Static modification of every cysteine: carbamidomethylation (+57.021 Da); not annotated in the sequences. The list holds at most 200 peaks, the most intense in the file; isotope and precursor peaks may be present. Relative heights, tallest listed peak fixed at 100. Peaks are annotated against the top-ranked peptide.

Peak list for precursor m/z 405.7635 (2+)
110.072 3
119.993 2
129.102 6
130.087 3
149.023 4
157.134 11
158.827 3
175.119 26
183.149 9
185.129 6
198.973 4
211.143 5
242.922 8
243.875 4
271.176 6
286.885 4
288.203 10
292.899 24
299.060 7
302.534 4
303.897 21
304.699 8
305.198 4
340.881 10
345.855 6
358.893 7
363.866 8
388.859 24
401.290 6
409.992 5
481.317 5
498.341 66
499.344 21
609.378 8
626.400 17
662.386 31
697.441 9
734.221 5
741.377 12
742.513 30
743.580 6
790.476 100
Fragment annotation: y1 = 175.119 | y2 = 288.203 | y4 = 498.341 | y5 = 626.400 | y6 = 697.441 | b2 = 185.129 | y2-NH3 = 271.176 | y4-NH3 = 481.317 | y5-NH3 = 609.378 | a2 = 157.134 | y4 isotope = 499.344
Peptide call: LAQIPLR, 30%; or IAQLPIR, 30%; or LAQIPIR, 30%
Measured neutral mass: 809.512 Da

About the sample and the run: The sample originates from Cercospora armoraciae. Recorded for this sample: material: hyphal exudate droplets; medium: potato dextrose agar; time: 20 days growth. The peptides come from proteins digested with trypsin. Run on Orbitrap Fusion Lumos.